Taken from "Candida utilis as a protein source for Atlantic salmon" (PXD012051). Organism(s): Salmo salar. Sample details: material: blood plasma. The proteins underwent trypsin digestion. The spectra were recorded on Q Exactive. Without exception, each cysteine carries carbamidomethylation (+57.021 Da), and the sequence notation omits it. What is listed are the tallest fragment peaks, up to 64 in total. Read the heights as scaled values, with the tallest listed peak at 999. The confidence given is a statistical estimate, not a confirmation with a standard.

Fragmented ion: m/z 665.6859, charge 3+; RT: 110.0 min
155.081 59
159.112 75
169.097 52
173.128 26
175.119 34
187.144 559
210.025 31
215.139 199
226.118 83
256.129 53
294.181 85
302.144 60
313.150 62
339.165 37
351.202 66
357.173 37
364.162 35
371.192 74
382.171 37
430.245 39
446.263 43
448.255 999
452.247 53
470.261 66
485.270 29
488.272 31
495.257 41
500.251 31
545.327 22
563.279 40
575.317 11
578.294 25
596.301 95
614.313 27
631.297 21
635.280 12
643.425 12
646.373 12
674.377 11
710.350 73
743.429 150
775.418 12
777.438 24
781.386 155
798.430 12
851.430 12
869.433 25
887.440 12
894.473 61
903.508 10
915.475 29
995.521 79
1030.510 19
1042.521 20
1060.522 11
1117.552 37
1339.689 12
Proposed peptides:
1. TISSVPAGSSLTLAFDPGFK - near certain, 99%
Modified residues: none
Monoisotopic mass: 1994.0361 Da
Protein match: Uncharacterized protein isoform X1 (LOC106581121, A0A1S3NSH8)
Order taken from the database: T1-I2, S3-V5, P6-A7, G8-S10, F19-K20
Peak assignments:
294.18,y2
351.20,y3
448.26,y4
563.28,y5
710.35,y6
781.39,y7
894.47,y8
995.52,y9
1339.69,y13
215.14,b2
488.27,b5
887.44,b10
430.25,y4-H2O
371.19,b4-H2O
470.26,b5-H2O
869.43,b10-H2O
187.14,a2
155.08,internal-PG
169.10,internal-PA
226.12,internal-PAG
313.15,internal-PAGS